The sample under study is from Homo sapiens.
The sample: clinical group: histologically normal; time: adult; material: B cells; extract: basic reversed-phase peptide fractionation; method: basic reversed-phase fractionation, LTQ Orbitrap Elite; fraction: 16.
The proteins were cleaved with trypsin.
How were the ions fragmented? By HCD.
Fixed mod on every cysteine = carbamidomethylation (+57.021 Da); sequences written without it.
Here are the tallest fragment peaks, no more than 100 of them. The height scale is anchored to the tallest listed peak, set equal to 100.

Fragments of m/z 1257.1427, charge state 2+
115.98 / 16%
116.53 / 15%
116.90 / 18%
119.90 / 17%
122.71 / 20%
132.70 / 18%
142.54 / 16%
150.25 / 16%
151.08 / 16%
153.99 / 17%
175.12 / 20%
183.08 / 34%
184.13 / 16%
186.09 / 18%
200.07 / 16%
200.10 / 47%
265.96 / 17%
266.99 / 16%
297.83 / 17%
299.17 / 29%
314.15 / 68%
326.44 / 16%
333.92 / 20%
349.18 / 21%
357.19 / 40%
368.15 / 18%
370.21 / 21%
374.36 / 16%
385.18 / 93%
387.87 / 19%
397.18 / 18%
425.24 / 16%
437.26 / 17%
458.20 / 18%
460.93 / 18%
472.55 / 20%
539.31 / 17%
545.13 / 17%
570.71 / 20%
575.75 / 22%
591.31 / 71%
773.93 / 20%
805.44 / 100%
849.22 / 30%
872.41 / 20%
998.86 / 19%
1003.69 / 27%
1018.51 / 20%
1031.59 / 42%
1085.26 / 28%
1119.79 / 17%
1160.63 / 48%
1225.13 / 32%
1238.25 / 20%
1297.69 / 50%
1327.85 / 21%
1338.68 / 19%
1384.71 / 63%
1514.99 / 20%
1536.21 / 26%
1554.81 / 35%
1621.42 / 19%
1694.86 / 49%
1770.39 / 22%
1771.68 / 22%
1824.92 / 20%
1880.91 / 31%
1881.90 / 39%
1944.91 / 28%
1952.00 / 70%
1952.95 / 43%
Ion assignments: 175.12 is y1, 349.18 is y3, 591.31 is y5, 805.44 is y7, 200.10 is b2, 314.15 is b3, 385.18 is b4, 1952.00 is y19-CH4SO, 183.08 is b2-NH3, 368.15 is b4-NH3, 357.19 is a4, 1225.13 is precursor-CH4SO++, 299.17 is int. NAI, 370.21 is int. NAIA
Likeliest peptide: AQNAIAGEGM[Oxidation]GISHELITLEISSR
Match confidence: good
PTMs: oxidation on M10
Formula: C105H177N31O38S
Bonds covered: 7 of 23
Source protein: Interferon-induced GTP-binding protein Mx1 (MX1, P20591)
Residues the ladder does not order: A1-Q2, I5-I17, T18-L19, E20-I21